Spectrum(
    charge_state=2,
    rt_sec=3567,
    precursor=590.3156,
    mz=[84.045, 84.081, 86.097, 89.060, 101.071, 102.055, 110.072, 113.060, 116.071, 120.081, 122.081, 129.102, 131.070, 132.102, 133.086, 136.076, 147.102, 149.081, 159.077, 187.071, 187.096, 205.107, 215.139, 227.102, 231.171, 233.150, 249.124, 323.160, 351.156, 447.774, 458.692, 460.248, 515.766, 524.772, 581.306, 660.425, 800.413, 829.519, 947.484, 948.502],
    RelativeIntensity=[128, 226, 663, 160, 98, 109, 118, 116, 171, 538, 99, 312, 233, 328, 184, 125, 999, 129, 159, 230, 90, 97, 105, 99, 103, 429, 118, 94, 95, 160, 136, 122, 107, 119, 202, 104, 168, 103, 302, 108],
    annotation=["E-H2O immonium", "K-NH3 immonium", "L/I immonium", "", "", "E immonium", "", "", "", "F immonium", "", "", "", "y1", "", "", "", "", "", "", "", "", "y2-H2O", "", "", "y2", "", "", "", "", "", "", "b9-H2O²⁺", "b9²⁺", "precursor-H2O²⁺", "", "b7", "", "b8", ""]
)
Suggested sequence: KEKEGEVFTL (very likely, 90%)
PTMs: none | Formula: C53H86N12O18 | Precursor mass error: -1.4 ppm | Intensity explained: 43% | Cleavages seen: 3 of 9 | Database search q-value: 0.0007 | Organism: Homo sapiens | Order not fixed by the main ion series: K1-V7

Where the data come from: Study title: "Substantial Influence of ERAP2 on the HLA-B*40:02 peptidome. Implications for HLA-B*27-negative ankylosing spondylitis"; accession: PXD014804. This sample is of Homo sapiens origin. Sample conditions: strain: HMy2.C1R transfected with HLA-B*40:02; material: B lymphoblastoid cells; extract: HLA class I-bound peptides (W6/32 immunoaffinity, acid elution). The peptides under study were measured in the absence of a protease digestion step. Fragmentation: HCD; instrument: Q Exactive.